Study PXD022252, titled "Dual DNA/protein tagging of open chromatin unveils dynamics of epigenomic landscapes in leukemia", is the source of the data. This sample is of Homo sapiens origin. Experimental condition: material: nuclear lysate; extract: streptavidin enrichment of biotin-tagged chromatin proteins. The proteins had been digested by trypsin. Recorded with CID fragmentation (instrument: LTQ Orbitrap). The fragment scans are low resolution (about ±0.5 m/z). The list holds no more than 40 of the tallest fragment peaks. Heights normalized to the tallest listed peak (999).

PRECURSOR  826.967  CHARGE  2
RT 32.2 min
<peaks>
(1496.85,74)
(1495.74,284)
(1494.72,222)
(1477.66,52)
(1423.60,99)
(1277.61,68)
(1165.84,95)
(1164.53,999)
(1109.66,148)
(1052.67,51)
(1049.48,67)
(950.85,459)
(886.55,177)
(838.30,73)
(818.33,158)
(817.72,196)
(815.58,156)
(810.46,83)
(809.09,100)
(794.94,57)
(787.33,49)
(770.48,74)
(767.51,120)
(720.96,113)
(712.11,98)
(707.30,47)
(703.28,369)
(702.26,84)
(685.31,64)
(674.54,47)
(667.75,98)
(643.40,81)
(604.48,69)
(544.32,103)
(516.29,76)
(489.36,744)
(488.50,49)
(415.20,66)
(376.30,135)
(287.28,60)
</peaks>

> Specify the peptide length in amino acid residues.
Residues: 11.

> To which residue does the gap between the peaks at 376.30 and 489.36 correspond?
The spacing of 113.06 matches leucine or isoleucine (L/I), whose residue mass is 113.08.

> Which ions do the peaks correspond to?
376.30,y1 +K[TMT6plex]
489.36,y2 +L
604.48,y3 +D
767.51,y4 +Y
1052.67,y7 +TLA
1109.66,y8 +G
287.28,b1 +[TMT6plex]-G
415.20,b2 +Q
544.32,b3 +E
702.26,b5 +GT
815.58,b6 +L
886.55,b7 +A
1049.48,b8 +Y
1164.53,b9 +D
1277.61,b10 +L
685.31,b5-NH3
516.29,a3
674.54,a5

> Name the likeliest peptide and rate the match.
  [TMT6plex]-GQEGTLAYDLK[TMT6plex], very high, 99%

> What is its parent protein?
GON-4-like protein (GON4L, Q3T8J9), residues 258 to 268.

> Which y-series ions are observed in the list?
y1, y2, y3, y4, y7 and y8.

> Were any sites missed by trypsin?
The peptide contains none.